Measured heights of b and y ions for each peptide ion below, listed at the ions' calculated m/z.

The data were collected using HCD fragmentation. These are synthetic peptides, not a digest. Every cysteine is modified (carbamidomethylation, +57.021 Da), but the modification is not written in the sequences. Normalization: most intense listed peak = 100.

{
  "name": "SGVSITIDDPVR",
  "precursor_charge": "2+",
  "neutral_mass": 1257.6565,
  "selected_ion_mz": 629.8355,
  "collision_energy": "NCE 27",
  "mz_array": [815.426,1015.542,714.378,371.240,601.294,928.510,244.129,331.161,486.267,444.245,545.293,408.217,145.061,175.119,464.759,508.275,557.809,773.404],
  "intensity_array": [100,47,25,22,22,22,15,13,10,4,4,3,2,2,1,1,1,1],
  "ann": ["y7","y9","y6","y3","y5","y8","b3","b4","y4","b5","b6","y7++","b2","y1","y8++","y9++","y10++","b8"]
}

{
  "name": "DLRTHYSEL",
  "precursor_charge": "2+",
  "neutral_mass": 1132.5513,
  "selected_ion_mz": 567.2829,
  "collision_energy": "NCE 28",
  "mz_array": [501.736,623.326,437.214,786.389,509.769,393.698,511.240,873.421,348.177,312.167,261.145,1002.464,385.219,132.102,486.267,905.448,453.227,648.299,749.346,229.118],
  "intensity_array": [100,54,50,32,28,24,14,13,10,9,7,6,5,4,3,3,2,2,2,1],
  "ann": ["b8++","b5","b7++","b6","y8++","b6++","y4","b7","y3","b5++","y2","b8","b3","y1","b4","y7","y7++","y5","y6","b2"]
}

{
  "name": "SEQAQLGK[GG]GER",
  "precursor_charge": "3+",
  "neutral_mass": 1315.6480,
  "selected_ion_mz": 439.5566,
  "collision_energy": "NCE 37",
  "mz_array": [660.342,361.183,773.426,603.321,217.082,175.119,901.485,972.522,302.164,345.140,416.178,304.162,387.217],
  "intensity_array": [100,65,61,39,27,25,23,16,13,11,10,5,4],
  "ann": ["y5","y3","y6","y4","b2","y1","y7","y8","y4++","b3","b4","y2","y6++"]
}

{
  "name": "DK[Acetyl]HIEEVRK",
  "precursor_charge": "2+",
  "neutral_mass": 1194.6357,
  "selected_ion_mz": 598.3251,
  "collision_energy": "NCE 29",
  "mz_array": [455.759,540.812,773.452,660.367,423.199,910.510,402.282,286.140,525.272,531.325,536.283,794.368,303.214,665.325,147.113,893.436],
  "intensity_array": [100,63,58,55,52,46,21,17,15,15,14,14,9,9,5,3],
  "ann": ["y7++","y8++","y6","y5","b3","y7","y3","b2","b8++","y4","b4","b6","y2","b5","y1","b7"]
}

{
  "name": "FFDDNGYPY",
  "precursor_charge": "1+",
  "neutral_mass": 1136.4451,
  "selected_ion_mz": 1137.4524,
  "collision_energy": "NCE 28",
  "mz_array": [279.134,859.326,696.262,525.198,410.171,442.197,639.241,295.144,613.262],
  "intensity_array": [100,51,41,33,29,21,21,20,7],
  "ann": ["y2","b7","b6","b4","b3","y3","b5","b2","y5"]
}

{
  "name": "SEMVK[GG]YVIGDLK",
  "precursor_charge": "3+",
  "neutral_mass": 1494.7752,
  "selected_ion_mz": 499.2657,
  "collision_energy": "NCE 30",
  "mz_array": [545.329,217.082,432.245,260.197,644.398,807.461,348.122,147.113,852.392,447.191,525.303,574.837,640.358,689.329,273.168,951.460,1049.599,375.224,345.168,322.703],
  "intensity_array": [100,57,54,46,35,29,26,16,16,13,12,9,8,8,7,7,7,5,2,1],
  "ann": ["y5","b2","y4","y2","y6","y7","b3","y1","b6","b4","y8++","y9++","y10++","b5","y5++","b7","y8","y3","b5++","y6++"]
}

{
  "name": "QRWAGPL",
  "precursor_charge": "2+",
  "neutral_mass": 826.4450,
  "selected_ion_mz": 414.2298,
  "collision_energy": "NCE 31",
  "mz_array": [599.305,229.155,542.283,285.167,132.102,286.176,471.246,699.394,300.156],
  "intensity_array": [100,57,12,10,8,8,6,5,4],
  "ann": ["b5","y2","b4","b2","y1","y3","b3","y6","b5++"]
}